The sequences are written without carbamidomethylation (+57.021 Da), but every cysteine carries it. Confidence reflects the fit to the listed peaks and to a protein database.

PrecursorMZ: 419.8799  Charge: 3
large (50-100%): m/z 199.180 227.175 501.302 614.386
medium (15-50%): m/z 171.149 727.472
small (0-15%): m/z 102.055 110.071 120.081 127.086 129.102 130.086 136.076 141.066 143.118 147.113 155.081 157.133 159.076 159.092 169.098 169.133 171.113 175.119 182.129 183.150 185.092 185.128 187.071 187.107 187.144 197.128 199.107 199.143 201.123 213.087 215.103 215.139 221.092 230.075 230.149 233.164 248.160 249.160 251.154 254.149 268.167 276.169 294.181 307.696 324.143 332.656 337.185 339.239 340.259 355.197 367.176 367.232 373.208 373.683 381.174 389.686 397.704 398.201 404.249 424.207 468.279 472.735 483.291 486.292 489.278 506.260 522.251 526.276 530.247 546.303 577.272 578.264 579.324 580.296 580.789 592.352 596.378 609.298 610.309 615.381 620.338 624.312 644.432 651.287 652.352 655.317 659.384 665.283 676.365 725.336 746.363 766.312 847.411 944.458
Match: VVDPTHWEFK (0.99)
Mods: none | Explained intensity: 18% | Bond coverage: 7 of 9 | Observed mass: 1256.618 Da | Order not fixed by the main ion series: W7-E8
Assigned peaks: 147.11 (y1) | 294.18 (y2) | 609.30 (y4) | 746.36 (y5) | 373.68 (y5++) | 847.41 (y6) | 424.21 (y6++) | 944.46 (y7) | 472.74 (y7++) | 530.25 (y8++) | 199.14 (b2) | 129.10 (y1-H2O) | 130.09 (y1-NH3) | 276.17 (y2-H2O) | 171.15 (a2) | 102.06 (imm E) | 110.07 (imm H) | 120.08 (imm F) | 159.09 (imm W)

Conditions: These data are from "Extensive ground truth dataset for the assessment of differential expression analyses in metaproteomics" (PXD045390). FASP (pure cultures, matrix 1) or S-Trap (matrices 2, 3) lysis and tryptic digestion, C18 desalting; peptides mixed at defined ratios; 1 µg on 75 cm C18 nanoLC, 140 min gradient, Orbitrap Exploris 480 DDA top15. Enzyme: trypsin. Spectra were recorded on Orbitrap Exploris 480 using HCD fragmentation.